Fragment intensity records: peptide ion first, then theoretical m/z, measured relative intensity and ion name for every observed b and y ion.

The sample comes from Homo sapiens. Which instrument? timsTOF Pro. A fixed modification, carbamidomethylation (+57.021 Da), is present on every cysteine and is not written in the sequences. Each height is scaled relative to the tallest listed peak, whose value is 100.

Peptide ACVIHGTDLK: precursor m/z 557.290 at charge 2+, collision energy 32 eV
232.075 -- 84 "b_2", 260.197 -- 61 "y_2", 331.143 -- 45 "b_3", 444.228 -- 36 "b_4", 533.293 -- 89 "y_5", 581.286 -- 51 "b_5", 638.308 -- 37 "b_6", 670.352 -- 50 "y_6", 739.356 -- 55 "b_7", 783.436 -- 63 "y_7",
854.383 -- 100 "b_8", 882.504 -- 57 "y_8", 967.467 -- 53 "b_9"

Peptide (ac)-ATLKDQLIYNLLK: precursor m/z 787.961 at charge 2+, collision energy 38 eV
215.103 -- 68 "b_2", 260.197 -- 62 "y_2", 328.187 -- 45 "b_3", 373.281 -- 41 "y_3", 456.282 -- 27 "b_4", 487.324 -- 48 "y_4", 571.309 -- 65 "b_5", 650.387 -- 100 "y_5", 699.367 -- 57 "b_6", 763.471 -- 60 "y_6",
812.451 -- 73 "b_7", 876.555 -- 34 "y_7", 925.535 -- 34 "b_8", 1004.614 -- 15 "y_8", 1088.599 -- 25 "b_9", 1119.641 -- 49 "y_9", 1202.642 -- 32 "b_10", 1247.736 -- 20 "y_10", 1315.726 -- 31 "b_11", 1360.820 -- 47 "y_11"

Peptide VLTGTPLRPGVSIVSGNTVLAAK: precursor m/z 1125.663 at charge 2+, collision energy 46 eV
402.271 -- 50 "y_4", 472.277 -- 100 "b_5", 682.413 -- 51 "b_7", 838.515 -- 57 "b_8", 860.484 -- 16 "y_9", 959.552 -- 12 "y_10"

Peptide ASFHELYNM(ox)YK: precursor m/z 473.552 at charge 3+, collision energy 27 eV
286.131 -- 21 "y_4²⁺", 310.176 -- 25 "y_2", 367.663 -- 59 "y_5²⁺", 443.204 -- 16 "b_4", 457.212 -- 25 "y_3", 481.722 -- 50 "b_8²⁺", 555.240 -- 15 "b_9²⁺", 557.255 -- 100 "y_8²⁺", 571.254 -- 34 "y_4", 572.246 -- 80 "b_5",
630.790 -- 62 "y_9²⁺", 674.306 -- 28 "y_10²⁺", 685.330 -- 26 "b_6", 734.318 -- 14 "y_5", 847.402 -- 11 "y_6", 848.394 -- 43 "b_7", 976.444 -- 39 "y_7", 1113.503 -- 20 "y_8"

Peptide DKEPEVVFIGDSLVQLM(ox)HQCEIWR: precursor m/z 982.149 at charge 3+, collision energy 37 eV
244.129 -- 65 "b_2", 373.172 -- 55 "b_3", 514.740 -- 38 "y_7²⁺", 644.800 -- 71 "y_9²⁺", 698.336 -- 36 "b_6", 764.898 -- 34 "b_14²⁺", 797.404 -- 85 "b_7", 858.421 -- 100 "y_13²⁺", 944.446 -- 63 "y_15²⁺", 958.987 -- 53 "b_17²⁺",
1000.988 -- 35 "y_16²⁺", 1028.473 -- 48 "y_7", 1074.522 -- 74 "y_17²⁺", 1124.056 -- 63 "y_18²⁺", 1173.590 -- 44 "y_19²⁺", 1229.605 -- 30 "b_11", 1238.112 -- 32 "y_20²⁺", 1286.638 -- 60 "y_21²⁺", 1292.625 -- 35 "b_22²⁺", 1351.159 -- 46 "y_22²⁺",
1416.651 -- 20 "y_10", 1528.789 -- 9 "b_14"

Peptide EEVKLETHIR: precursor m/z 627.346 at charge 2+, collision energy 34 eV
259.092 -- 15 "b_2", 288.203 -- 5 "y_2", 358.161 -- 8 "b_3", 425.262 -- 11 "y_3", 486.256 -- 4 "b_4", 526.310 -- 36 "y_4", 599.340 -- 15 "b_5", 655.352 -- 64 "y_5", 728.383 -- 5 "b_6", 768.436 -- 100 "y_6",
829.430 -- 3 "b_7", 896.531 -- 37 "y_7", 966.489 -- 6 "b_8", 995.600 -- 11 "y_8", 1079.573 -- 4 "b_9"

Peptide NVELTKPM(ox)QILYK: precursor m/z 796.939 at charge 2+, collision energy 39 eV
310.176 -- 41 "y_2", 343.161 -- 100 "b_3", 423.260 -- 43 "y_3", 456.245 -- 77 "b_4", 536.344 -- 55 "y_4", 557.293 -- 32 "b_5", 664.403 -- 50 "y_5", 685.388 -- 65 "b_6", 782.441 -- 18 "b_7", 811.438 -- 38 "y_6",
908.491 -- 46 "y_7", 929.476 -- 17 "b_8", 1036.586 -- 49 "y_8", 1057.535 -- 15 "b_9", 1137.634 -- 57 "y_9", 1170.619 -- 37 "b_10", 1283.703 -- 29 "b_11", 1379.760 -- 31 "y_11"

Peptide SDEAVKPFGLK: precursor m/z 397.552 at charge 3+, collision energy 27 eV
260.197 -- 72 "y_2", 317.218 -- 34 "y_3", 394.755 -- 33 "y_7²⁺", 430.274 -- 32 "y_8²⁺", 464.287 -- 33 "y_4", 561.340 -- 100 "y_5", 689.434 -- 39 "y_6", 788.503 -- 37 "y_7"

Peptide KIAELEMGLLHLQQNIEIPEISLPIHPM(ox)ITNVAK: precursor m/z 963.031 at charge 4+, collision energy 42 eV
408.220 -- 36 "b_7²⁺", 431.261 -- 9 "y_4", 445.244 -- 38 "y_8²⁺", 513.774 -- 31 "y_9²⁺", 532.309 -- 50 "y_5", 555.350 -- 32 "b_5", 618.344 -- 55 "b_11²⁺", 618.842 -- 100 "y_11²⁺", 645.393 -- 42 "y_6", 674.886 -- 40 "b_12²⁺",
675.384 -- 39 "y_12²⁺", 684.393 -- 17 "b_6", 738.916 -- 23 "b_13²⁺", 775.442 -- 37 "y_14²⁺", 815.433 -- 25 "b_7", 839.963 -- 49 "y_15²⁺", 859.967 -- 39 "b_15²⁺", 872.455 -- 28 "b_8", 888.490 -- 61 "y_16²⁺", 889.481 -- 25 "y_8",
916.509 -- 66 "b_16²⁺", 945.032 -- 31 "y_17²⁺", 981.030 -- 61 "b_17²⁺", 985.539 -- 20 "b_9", 1009.553 -- 40 "y_18²⁺", 1026.540 -- 27 "y_9", 1037.572 -- 47 "b_18²⁺", 1066.095 -- 50 "y_19²⁺", 1123.117 -- 40 "y_20²⁺", 1150.620 -- 24 "b_20²⁺",
1187.146 -- 50 "y_21²⁺", 1236.677 -- 34 "y_11", 1251.175 -- 26 "y_22²⁺", 1307.717 -- 35 "y_23²⁺", 1348.766 -- 23 "b_12", 1489.331 -- 29 "y_26²⁺"

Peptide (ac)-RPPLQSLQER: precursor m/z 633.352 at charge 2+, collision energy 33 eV
304.162 -- 19 "y_2", 432.220 -- 54 "y_3", 545.304 -- 34 "y_4", 632.336 -- 40 "y_5", 634.367 -- 100 "b_5", 721.399 -- 21 "b_6", 834.483 -- 12 "b_7", 962.542 -- 31 "b_8", 1091.584 -- 24 "b_9"

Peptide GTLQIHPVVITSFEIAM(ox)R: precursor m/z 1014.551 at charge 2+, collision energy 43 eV
272.160 -- 21 "b_3", 400.219 -- 41 "b_4", 506.276 -- 15 "y_4", 513.303 -- 18 "b_5", 635.318 -- 18 "y_5", 650.362 -- 100 "b_6", 782.387 -- 19 "y_6", 846.483 -- 20 "b_8", 869.419 -- 12 "y_7", 945.552 -- 11 "b_9",
970.466 -- 18 "y_8", 1058.636 -- 21 "b_10", 1083.550 -- 12 "y_9", 1182.619 -- 14 "y_10", 1378.740 -- 6 "y_12"